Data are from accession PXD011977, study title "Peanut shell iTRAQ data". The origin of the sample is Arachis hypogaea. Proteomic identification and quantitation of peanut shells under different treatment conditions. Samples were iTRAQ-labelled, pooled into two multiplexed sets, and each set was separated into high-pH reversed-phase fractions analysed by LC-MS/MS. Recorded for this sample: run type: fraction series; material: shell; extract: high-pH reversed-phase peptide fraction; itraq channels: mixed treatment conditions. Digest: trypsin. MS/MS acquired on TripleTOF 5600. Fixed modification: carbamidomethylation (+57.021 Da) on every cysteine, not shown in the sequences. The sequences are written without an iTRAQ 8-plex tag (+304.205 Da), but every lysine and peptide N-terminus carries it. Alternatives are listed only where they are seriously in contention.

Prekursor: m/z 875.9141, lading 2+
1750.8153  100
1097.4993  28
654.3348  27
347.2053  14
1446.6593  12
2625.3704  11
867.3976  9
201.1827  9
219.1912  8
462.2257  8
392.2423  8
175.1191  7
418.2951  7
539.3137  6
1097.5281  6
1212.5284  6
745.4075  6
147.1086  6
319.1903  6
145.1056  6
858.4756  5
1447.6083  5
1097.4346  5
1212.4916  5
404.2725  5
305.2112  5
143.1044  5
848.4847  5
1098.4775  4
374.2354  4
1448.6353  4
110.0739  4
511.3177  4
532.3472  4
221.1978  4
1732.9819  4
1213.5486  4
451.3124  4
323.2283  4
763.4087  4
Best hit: SFN[Deamidated]GFGTTGDDATR
Confidence: probable
Modified residues: deamidation on N3
Theoretical neutral mass: 1749.8113 Da
Precursor error: +1.4 ppm
Matched intensity: 59%
Cleavages seen: 6 of 13
Annotation: 175.1191 [y1] | 347.2053 [y3] | 462.2257 [y4] | 1097.4993 [y11] | 1212.5284 [y12] | 392.2423 [b1] | 539.3137 [b2] | 654.3348 [b3] | 511.3177 [a2] | 867.3976 [prec-NH3++] | 1750.8153 [prec] | 305.2112 [tag ion]